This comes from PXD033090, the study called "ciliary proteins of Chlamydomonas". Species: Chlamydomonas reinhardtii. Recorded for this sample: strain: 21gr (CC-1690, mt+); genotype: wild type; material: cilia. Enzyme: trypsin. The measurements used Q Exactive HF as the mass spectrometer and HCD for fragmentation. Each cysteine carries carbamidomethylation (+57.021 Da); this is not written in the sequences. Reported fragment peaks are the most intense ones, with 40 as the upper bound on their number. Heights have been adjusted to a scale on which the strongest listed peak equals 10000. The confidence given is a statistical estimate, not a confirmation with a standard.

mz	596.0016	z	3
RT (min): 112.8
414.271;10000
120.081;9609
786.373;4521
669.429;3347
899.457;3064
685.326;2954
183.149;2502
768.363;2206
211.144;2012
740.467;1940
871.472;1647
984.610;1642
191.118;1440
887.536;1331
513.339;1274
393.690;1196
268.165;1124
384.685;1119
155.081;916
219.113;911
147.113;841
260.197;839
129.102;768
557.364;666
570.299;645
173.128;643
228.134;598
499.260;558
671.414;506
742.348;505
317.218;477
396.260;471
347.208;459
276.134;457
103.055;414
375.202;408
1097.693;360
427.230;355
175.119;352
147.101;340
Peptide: RPSSAADTIFAGVVPGLK [0.99]
Chemical formula: C80H132N22O24; Theoretical neutral mass: 1784.9785 Da; Mass error: +2.5 ppm; Bond coverage: 12 of 17; Residues whose order the peaks leave open: R1-A5, G12-V13
Ions assigned: 120.081 immonium F, 129.102 y_1-H2O, 147.113 y_1, 155.081 PG internal, 191.118 FA-CO internal, 219.113 FA internal, 228.134 AGV internal, 260.197 y_2, 268.165 PGL internal, 276.134 FAG internal, 317.218 y_3, 375.202 FAGV internal, 384.685 b_8-H2O++, 393.690 b_8++, 396.260 y_4-H2O, 414.271 y_4, 499.260 b_5, 513.339 y_5, 570.299 b_6, 669.429 y_7, 685.326 b_7, 740.467 y_8, 768.363 b_8-H2O, 786.373 b_8, 887.536 y_9, 899.457 b_9